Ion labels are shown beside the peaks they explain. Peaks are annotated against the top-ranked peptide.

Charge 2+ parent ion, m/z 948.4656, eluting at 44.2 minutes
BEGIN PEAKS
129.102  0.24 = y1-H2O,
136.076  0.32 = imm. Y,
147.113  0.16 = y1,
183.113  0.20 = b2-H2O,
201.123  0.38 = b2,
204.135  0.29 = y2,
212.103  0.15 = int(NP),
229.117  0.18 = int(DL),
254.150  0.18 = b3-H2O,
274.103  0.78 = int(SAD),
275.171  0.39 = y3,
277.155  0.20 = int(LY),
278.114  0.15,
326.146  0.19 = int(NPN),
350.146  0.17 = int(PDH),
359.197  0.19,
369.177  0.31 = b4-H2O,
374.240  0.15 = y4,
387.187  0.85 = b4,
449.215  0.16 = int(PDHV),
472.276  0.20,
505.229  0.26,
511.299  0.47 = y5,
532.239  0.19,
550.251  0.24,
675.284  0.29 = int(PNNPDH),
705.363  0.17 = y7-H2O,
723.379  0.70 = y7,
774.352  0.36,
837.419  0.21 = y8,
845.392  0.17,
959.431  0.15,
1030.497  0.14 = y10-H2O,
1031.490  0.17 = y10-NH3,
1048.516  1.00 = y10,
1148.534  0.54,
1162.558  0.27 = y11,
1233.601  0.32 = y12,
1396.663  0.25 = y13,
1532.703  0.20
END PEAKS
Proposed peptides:
- ISADLYANPNNPDHVAGK [99%]
Mods: none | Chemical formula: C82H126N24O28 | Precursor mass error: -0.4 ppm | Organism: Treponema denticola

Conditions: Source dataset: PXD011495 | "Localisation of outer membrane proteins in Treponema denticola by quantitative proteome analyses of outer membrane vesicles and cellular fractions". Taxon: Treponema denticola ATCC 35405. Protease: trypsin. Instrument used: Q Exactive.